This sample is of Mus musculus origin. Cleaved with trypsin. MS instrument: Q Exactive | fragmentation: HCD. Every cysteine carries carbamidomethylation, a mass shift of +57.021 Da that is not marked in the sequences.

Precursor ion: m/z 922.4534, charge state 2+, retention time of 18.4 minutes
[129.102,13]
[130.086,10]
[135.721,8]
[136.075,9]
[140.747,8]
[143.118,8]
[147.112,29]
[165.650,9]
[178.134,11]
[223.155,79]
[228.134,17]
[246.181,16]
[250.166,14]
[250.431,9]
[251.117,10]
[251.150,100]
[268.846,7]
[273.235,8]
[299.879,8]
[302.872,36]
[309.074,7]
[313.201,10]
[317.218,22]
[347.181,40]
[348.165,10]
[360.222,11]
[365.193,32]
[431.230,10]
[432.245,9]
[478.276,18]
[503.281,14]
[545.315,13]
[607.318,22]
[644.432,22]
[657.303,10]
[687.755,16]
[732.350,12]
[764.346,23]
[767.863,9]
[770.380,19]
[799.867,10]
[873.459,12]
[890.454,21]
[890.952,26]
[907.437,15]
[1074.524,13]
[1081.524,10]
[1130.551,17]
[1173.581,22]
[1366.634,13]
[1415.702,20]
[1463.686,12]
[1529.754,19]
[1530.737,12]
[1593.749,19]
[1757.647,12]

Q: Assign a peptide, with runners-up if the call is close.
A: HLNLEYHSSM(ox)IADAVK
ID confidence: 0.99

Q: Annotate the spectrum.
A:
y1 +K 147.112
y2 +V 246.181
y3 +A 317.218
y4 +D 432.245
y5 +A 503.281
y10 1074.524
y12 +EY 1366.634
y14 +NL 1593.749
b2 +HL 251.150
b3 +N 365.193
b4 +L 478.276
b5 +E 607.318
b6 +Y 770.380
b7 +H 907.437
b13^2+ 764.346
b14^2+ +A 799.867
y1-18 129.102
y1-17 130.086
y11-64 1173.581
y14-64 1529.754
b3-18 347.181
b3-17 348.165
b13-64 1463.686
a2 223.155
parent-64^2+ 890.454
internal-LN 228.134
imm(Y) 136.075
parent-64^2+ isotope 890.952

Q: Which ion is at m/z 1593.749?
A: You are looking at y14 at m/z 1593.749, which corresponds to the last 14 residues (NLEYHSSMIADAVK), charge 1+.